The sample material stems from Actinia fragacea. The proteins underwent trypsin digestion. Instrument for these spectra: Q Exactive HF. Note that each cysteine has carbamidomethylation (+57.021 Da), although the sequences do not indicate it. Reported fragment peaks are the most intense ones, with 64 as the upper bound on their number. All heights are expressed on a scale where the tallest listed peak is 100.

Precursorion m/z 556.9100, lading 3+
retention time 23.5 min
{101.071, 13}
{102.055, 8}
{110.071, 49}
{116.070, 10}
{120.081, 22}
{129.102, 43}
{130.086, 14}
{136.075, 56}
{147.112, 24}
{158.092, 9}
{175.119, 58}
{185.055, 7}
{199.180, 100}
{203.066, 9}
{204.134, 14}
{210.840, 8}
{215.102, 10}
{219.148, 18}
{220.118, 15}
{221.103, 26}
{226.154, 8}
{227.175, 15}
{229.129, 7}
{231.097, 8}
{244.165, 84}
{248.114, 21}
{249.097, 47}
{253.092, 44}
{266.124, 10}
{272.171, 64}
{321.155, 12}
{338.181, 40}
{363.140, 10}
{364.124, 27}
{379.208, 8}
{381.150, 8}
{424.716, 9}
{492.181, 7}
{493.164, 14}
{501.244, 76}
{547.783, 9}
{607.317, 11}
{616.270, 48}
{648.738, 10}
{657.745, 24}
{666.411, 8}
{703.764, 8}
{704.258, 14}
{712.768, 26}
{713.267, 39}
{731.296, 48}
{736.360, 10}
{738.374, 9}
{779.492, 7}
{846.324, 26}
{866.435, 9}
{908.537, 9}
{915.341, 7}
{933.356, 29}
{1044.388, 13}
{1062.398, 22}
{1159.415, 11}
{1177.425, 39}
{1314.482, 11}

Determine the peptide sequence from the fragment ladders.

The precursor's neutral mass is 1667.708 Da, given m/z 556.9100 and charge 3+.

Here is the y series, read from the C-terminus and starting from water plus a proton (19.018):
y1 175.119: +156.101 = R
y2 338.181: +163.062 = Y
y3 501.244: +163.063 = Y
y4 616.270: +115.026 = D
y5 731.296: +115.026 = D
y6 846.324: +115.028 = D
y7 933.356: +87.032 = S
y8 1062.398: +129.042 = E
y9 1177.425: +115.027 = D
y10 1314.482: +137.057 = H
Gap from the last y ion to MH+: 354.23 = an unresolved gap

Reading the b ions from the N-terminus, with a proton (1.007) as the start:
b2 227.175: +226.168 = possibly L/I + L/I
b? 607.317: +380.142 = an unresolved gap
b? 736.360: +129.043 = E

The complement of y 1314.482 lies 128.07 from b 227.175: Q

Result: [226.168 Da]QHDESDDDYYR, incomplete where a mass is shown.

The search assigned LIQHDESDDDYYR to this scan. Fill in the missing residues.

226.168 Da is LI, whose residues add up to 226.168.
Whole peptide: calculated 1667.706 Da, measured 1667.708.

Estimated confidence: 99%
Identified fragments: [(175.119, "y(1)"), (338.181, "y(2)"), (501.244, "y(3)"), (616.270, "y(4)"), (731.296, "y(5)"), (846.324, "y(6)"), (933.356, "y(7)"), (1062.398, "y(8)"), (1177.425, "y(9)"), (1314.482, "y(10)"), (657.745, "y(10) 2+"), (227.175, "b(2)"), (607.317, "b(5)"), (736.360, "b(6)"), (158.092, "y(1)-NH3"), (321.155, "y(2)-NH3"), (915.341, "y(7)-H2O"), (1044.388, "y(8)-H2O"), (1159.415, "y(9)-H2O"), (648.738, "y(10)-H2O 2+"), (712.768, "y(11)-H2O 2+"), (713.267, "y(11)-NH3 2+"), (199.180, "a(2)"), (185.055, "int(SD-H2O)"), (203.066, "int(SD)"), (253.092, "int(HD)"), (266.124, "int(QH)"), (379.208, "int(IQH)"), (381.150, "int(QHD)"), (101.071, "Q immonium"), (102.055, "E immonium"), (110.071, "H immonium"), (136.075, "Y immonium")]